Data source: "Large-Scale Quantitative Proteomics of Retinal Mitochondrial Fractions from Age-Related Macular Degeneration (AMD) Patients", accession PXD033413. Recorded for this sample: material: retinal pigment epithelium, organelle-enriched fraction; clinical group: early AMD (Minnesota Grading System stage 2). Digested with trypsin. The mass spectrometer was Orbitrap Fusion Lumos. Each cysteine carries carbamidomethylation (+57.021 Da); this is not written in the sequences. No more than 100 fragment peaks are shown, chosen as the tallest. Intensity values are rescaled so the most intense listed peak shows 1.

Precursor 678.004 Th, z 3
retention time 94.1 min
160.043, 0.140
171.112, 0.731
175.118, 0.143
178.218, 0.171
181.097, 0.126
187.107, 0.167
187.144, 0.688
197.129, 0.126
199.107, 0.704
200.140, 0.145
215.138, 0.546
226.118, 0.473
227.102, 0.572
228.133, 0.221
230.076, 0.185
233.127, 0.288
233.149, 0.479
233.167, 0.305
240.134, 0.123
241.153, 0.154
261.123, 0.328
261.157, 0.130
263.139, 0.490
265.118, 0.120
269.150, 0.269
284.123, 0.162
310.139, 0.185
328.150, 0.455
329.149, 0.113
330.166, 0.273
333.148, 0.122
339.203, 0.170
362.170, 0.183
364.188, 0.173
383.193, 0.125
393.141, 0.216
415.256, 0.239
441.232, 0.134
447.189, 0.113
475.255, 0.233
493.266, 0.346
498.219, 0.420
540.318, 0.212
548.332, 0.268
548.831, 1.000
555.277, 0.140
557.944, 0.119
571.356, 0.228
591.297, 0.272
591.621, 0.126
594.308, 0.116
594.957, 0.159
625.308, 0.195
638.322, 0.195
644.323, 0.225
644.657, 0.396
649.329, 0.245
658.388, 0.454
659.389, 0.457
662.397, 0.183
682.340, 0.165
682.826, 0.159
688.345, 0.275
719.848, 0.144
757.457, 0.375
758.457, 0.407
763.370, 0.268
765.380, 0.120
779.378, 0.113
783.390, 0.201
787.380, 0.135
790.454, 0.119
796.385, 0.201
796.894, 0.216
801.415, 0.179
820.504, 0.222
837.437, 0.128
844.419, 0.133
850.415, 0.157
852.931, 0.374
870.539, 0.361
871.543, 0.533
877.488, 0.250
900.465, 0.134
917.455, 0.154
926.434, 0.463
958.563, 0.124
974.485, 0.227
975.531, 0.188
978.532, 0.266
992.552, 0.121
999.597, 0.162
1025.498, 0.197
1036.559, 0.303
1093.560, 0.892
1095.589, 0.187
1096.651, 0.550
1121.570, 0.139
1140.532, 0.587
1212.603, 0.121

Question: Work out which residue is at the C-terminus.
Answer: L/I (leucine or isoleucine).

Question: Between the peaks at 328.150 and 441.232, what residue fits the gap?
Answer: Gap: 113.082 | Match: leucine or isoleucine (L/I) | Residue mass: 113.084

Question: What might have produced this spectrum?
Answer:
1. TPELNLDQFHDKTPYTI, 99%

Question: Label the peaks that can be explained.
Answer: a2 (171.112), b2 (199.107), y2-H2O (215.138), y2 (233.149), b3 (328.150), y16(3+)+i (644.657), y14(2+) (852.931), y4 (493.266), y4-H2O (475.255), y8 (974.485), y16(3+) (644.323), y13(2+)+i (796.894), y13(2+) (796.385), b7 (783.390), y10(2+) (625.308), b3-H2O (310.139), int(TPY) (362.170), int(PELNLD) (682.340), y11(2+) (682.826), y15(2+) (917.455), b12(2+) (719.848), b5 (555.277), y9 (1121.570), y13-H2O(2+) (787.380), b4 (441.232), y14-NH3(2+) (844.419), y7 (837.437), b2-H2O (181.097), b7-H2O (765.380), y5 (594.308)